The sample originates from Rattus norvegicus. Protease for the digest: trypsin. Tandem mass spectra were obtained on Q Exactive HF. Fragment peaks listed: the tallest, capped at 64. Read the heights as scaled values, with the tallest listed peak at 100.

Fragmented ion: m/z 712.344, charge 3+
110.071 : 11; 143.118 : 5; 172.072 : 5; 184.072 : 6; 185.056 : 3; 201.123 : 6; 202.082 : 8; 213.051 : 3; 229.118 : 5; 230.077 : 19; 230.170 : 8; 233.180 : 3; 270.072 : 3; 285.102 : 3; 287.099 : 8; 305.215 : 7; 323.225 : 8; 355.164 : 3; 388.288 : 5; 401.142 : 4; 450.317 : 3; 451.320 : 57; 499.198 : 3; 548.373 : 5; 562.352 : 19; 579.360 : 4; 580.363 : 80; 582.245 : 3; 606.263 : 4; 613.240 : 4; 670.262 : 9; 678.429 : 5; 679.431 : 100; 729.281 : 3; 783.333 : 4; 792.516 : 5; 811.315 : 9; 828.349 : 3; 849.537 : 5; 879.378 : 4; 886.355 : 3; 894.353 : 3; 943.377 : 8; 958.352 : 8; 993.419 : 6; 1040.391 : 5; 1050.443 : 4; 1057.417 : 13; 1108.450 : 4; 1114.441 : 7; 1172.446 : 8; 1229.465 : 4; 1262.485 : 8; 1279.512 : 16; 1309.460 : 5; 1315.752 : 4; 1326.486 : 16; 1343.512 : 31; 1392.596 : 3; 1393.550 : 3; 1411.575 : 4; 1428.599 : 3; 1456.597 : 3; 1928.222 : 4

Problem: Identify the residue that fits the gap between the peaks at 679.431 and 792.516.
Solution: A residue mass of 113.084, that of leucine or isoleucine (L/I), matches the observed gap of 113.085.

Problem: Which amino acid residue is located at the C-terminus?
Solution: It is lysine (K).

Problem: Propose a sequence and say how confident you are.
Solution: NDGNC[+57.0215]IHM[+15.9949]VDNGIVEK[+304.2071] [secure, 99%]

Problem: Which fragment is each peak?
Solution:
679.431 y3
580.363 y2
451.320 y1
1343.512 b12
562.352 y2-H2O
230.077 b2
1279.512 b12-CH4SO
1326.486 b12-NH3
1057.417 b9
110.071 H immonium
811.315 b7
958.352 b8
287.099 b3
1172.446 b10
202.082 a2
305.215 cleaved tag
201.123 internal-VE-CO
993.419 b9-CH4SO
172.072 internal-GN
792.516 y4
849.537 y5
1040.391 b9-NH3
229.118 internal-VE
401.142 b4
1108.450 b10-CH4SO
213.051 b2-NH3
499.198 internal-HM[+15.9949]VD
1392.596 b13-CH4SO
894.353 b8-CH4SO
1428.599 a13
270.072 b3-NH3
285.102 internal-HM[+15.9949]
1456.597 b13

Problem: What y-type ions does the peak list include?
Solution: y1, y2, y3, y4 and y5.

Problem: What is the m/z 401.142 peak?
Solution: The ion observed at m/z 401.142 is b4. It represents the first 4 residues (NDGN), charge 1+.

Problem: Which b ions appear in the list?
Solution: b2, b3, b4, b7, b8, b9, b10, b12 and b13.